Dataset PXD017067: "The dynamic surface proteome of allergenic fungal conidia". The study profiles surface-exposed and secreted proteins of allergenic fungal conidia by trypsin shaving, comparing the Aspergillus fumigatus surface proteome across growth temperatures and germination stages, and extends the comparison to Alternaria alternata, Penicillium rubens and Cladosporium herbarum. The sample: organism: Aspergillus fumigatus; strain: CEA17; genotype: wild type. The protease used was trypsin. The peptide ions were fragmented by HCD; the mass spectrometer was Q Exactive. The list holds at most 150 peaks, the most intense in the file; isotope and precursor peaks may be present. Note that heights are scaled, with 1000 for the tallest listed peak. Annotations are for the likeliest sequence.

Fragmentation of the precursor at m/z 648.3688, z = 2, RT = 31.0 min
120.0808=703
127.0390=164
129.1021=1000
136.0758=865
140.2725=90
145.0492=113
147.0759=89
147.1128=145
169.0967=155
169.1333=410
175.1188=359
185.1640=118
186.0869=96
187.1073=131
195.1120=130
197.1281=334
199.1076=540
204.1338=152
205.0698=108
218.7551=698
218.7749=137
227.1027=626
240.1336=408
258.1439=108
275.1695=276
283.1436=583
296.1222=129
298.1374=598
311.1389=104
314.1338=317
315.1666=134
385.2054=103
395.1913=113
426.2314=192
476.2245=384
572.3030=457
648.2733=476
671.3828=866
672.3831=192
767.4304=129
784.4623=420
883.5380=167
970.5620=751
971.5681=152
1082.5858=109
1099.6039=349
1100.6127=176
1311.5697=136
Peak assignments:
m/z 129.1021: y1-18
m/z 147.1128: y1
m/z 169.1333: a2
m/z 187.1073: y2-17
m/z 197.1281: b2
m/z 204.1338: y2
m/z 296.1222: PES-18 internal
m/z 314.1338: PES internal
m/z 395.1913: b4-18
m/z 671.3828: y6
m/z 672.3831: y6 M+1
m/z 767.4304: y7-17
m/z 784.4623: y7
m/z 883.5380: y8
m/z 970.5620: y9
m/z 971.5681: y9 M+1
m/z 1082.5858: y10-17
m/z 1099.6039: y10
m/z 1100.6127: y10 M+1
Best hit: VPESVLPRVDGK (confidence 99%)
Formula: C57H98N16O18 | Error: -1.1 ppm | Matched intensity: 40% | Bond coverage: 7 of 11 | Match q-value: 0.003 | Protein match: Probable alpha/beta-glucosidase agdC (agdC, Q4WRH9) | Protein positions: 88-99 | Observed mass: 1294.723 Da | Cleavage: one end was not made by the enzyme | Order taken from the database: V1-P2, P7-D10